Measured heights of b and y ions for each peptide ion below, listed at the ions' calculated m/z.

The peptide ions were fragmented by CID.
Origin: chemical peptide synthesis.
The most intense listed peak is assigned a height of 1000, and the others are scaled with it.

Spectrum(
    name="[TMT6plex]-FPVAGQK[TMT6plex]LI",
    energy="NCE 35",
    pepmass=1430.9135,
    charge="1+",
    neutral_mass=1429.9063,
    peaks=[
    (573.360, 60, "b3"),
    (602.444, 50, "y3"),
    (644.397, 70, "b4"),
    (701.418, 20, "b5"),
    (730.502, 20, "y4"),
    (787.524, 110, "y5"),
    (829.477, 80, "b6"),
    (858.561, 140, "y6"),
    (957.629, 20, "y7"),
    (1054.682, 1000, "y8"),
    (1186.735, 540, "b7"),
    (1299.819, 570, "b8")
]
)

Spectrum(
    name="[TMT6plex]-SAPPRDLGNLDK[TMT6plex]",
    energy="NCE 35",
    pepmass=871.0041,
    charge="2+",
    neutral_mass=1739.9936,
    peaks=[
    (317.202, 50, "b1"),
    (376.276, 690, "y1"),
    (388.239, 120, "b2"),
    (427.240, 10, "b6++"),
    (485.292, 20, "b3"),
    (491.303, 70, "y2"),
    (569.314, 40, "b9++"),
    (580.335, 30, "y8++"),
    (604.387, 40, "y3"),
    (625.856, 30, "b10++"),
    (677.388, 220, "y10++"),
    (683.370, 570, "b11++"),
    (712.907, 70, "y11++"),
    (718.430, 30, "y4"),
    (738.446, 90, "b5"),
    (775.451, 80, "y5"),
    (853.473, 650, "b6"),
    (888.535, 370, "y6"),
    (966.557, 30, "b7"),
    (1003.562, 100, "y7"),
    (1023.578, 20, "b8"),
    (1137.621, 70, "b9"),
    (1250.705, 40, "b10"),
    (1256.716, 20, "y9"),
    (1353.769, 100, "y10"),
    (1365.732, 1000, "b11"),
    (1424.806, 20, "y11")
]
)

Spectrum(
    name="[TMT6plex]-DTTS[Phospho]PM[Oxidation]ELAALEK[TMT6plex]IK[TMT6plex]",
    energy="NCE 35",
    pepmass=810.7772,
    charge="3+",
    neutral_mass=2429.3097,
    peaks=[
    (345.197, 130, "b1"),
    (376.276, 330, "y1"),
    (423.812, 130, "y3++"),
    (446.245, 50, "b2"),
    (488.334, 50, "y4++"),
    (489.360, 220, "y2"),
    (544.876, 150, "y5++"),
    (547.292, 50, "b3"),
    (580.394, 100, "y6++"),
    (615.913, 910, "y7++"),
    (672.455, 180, "y8++"),
    (714.291, 90, "b4"),
    (736.976, 190, "y9++"),
    (846.618, 110, "y3"),
    (859.020, 1000, "y11++"),
    (942.520, 70, "y12++"),
    (958.379, 60, "b6"),
    (971.486, 120, "b13++"),
    (975.660, 90, "y4"),
    (993.043, 40, "y13++"),
    (1028.028, 100, "b14++"),
    (1043.567, 120, "y14++"),
    (1087.422, 80, "b7"),
    (1088.744, 140, "y5"),
    (1159.781, 60, "y6"),
    (1200.506, 20, "b8"),
    (1230.819, 40, "y7"),
    (1271.543, 20, "b9"),
    (1342.580, 20, "b10"),
    (1343.903, 10, "y8"),
    (1455.664, 20, "b11"),
    (1584.707, 10, "b12")
]
)